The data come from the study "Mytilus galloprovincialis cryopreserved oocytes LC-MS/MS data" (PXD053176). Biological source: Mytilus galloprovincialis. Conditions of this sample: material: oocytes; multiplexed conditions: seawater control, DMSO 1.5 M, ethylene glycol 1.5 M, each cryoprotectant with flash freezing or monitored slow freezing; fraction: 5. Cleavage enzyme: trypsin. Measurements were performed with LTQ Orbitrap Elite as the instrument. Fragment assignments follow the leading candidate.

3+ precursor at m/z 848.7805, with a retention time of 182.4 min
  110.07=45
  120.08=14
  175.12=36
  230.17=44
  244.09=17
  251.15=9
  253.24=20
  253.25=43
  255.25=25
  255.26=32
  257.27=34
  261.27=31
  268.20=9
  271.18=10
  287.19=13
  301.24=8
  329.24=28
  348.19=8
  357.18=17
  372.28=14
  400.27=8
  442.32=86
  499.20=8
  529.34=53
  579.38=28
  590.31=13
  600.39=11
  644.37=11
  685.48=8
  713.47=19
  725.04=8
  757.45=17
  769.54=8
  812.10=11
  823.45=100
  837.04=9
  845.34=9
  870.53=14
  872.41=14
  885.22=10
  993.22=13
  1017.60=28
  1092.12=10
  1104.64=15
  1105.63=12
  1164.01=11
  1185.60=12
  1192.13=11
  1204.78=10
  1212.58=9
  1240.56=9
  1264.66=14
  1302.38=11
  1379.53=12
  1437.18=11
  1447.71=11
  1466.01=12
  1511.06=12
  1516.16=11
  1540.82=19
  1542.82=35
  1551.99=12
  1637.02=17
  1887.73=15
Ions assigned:
ion	m/z
b5	823.45
b2	442.32
y4	529.34
imm H	110.07
cleaved tag	230.17
y1	175.12
y8	1017.60
b1	329.24
b3	579.38
int(DIQ)	357.18
y6	757.45
int(QD)	244.09
y9	1104.64
y7	870.53
y10	1264.66
imm F	120.08
b8²⁺	590.31
b18²⁺	1185.60
y5	644.37
y2-NH3	271.18
int(IH)	251.15
a1	301.24
int(SFL)	348.19
Plausible peptides:
1. [TMT6plex]-VIHEDIQDTC[Carbamidomethyl]SFLIDQLLR (0.99)
Mods: a TMT 6/10/11-plex tag on the N-terminus and carbamidomethylation on C10
Calculated monoisotopic mass: 2543.3257 Da
Bonds covered: 13 of 18
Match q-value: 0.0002
Protein: Integrator complex subunit 5 (MGAL_10B034143, A0A8B6FAD4)
Location: 368-386
Precursor neutral mass: 2543.320 Da
Stretches of unproven order: E4-D5, I6-D8, Q16-L18